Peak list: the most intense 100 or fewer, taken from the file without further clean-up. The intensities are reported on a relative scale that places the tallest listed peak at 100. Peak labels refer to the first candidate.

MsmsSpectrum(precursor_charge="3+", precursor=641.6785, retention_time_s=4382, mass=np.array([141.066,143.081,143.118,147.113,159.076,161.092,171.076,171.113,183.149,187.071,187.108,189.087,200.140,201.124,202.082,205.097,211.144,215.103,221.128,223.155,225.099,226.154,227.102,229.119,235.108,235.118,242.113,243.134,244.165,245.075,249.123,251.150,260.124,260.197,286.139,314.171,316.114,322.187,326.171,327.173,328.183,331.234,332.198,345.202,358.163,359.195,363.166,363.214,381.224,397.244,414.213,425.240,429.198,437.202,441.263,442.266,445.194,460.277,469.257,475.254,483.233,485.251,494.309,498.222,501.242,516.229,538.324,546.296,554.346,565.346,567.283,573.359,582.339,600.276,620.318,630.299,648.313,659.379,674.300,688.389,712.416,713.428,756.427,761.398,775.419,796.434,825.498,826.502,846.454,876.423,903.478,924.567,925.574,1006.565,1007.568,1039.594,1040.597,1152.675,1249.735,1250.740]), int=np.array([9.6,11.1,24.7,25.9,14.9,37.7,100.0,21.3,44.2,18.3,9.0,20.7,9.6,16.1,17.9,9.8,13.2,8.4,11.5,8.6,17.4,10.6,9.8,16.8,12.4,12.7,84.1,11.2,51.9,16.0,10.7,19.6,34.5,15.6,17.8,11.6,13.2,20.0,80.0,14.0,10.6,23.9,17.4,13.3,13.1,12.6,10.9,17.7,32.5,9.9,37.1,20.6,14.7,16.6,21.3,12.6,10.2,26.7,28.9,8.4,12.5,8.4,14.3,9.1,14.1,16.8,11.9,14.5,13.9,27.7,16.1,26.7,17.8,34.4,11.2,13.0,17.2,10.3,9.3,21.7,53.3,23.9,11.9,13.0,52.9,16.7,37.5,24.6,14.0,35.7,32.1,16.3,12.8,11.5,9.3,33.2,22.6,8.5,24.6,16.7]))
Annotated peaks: y1 +K = 147.113, y2 +P = 244.165, y3 +H = 381.224, y4 +L = 494.309, y5 +A = 565.346, y6 +F = 712.416, y7 +L = 825.498, y8 +V = 924.567, y9 +D = 1039.594, y10 +I = 1152.675, y11 +P = 1249.735, b2 +TS = 189.087, b3 +A = 260.124, b4 +V = 359.195, b7 +ADE = 674.300, y2-H2O = 226.154, y3-H2O = 363.214, b2-H2O = 171.076, b3-H2O = 242.113, a2 = 161.092, int VAD = 286.139, int ADE = 316.114, int ALH = 322.187, int PID = 326.171, int LFA = 332.198, int PIDV = 425.240, int FALH = 469.257, int DVLF = 475.254, int PIDVL = 538.324, int PID+i = 327.173, y7+i = 826.502, y8+i = 925.574, y9+i = 1040.597, y11+i = 1250.740
Best match: TSAVADEPIDVLFALHPK
How sure: confident, 99%
Precursor error: -0.7 ppm; Intensity explained: 47%; Source protein: Protein DJ-1 (MMYC01_208956, A0A175VSX9); Protein positions: 5-22; Order not fixed by the main ion series: T1-S2, A5-E7
Probable second peptide in the scan: YLHSFLDFGASDIEALK, 3+, precursor 642.66. Ions: y2 = 260.197, y3 = 331.234, b3 = 414.213, y4 = 460.277, b4 = 501.242, y5 = 573.359, b5 = 648.313, y6 = 688.389, b6 = 761.398, y7 = 775.419, y8 = 846.454, b7 = 876.423, y9 = 903.478

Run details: The sample was prepared from Madurella mycetomatis. Mycelia grown 7 days in iron-deplete medium, ground in liquid nitrogen, SDS lysis, FASP tryptic digest; 250 ng peptides on Dionex RSLCnano with Q Exactive, 2 h 13 min gradient, Top15 DDA; Proteome Discoverer search. Sample details: strain: MM55; material: mycelia; treatment: iron limitation; time: 7 days; medium: iron-deplete yeast nitrogen base with glucose and glutamine, pH 6.5; extract: SDS lysate, FASP tryptic digest. The peptides result from digestion with trypsin. The fragmentation method was HCD, and the measurements were made on Q Exactive.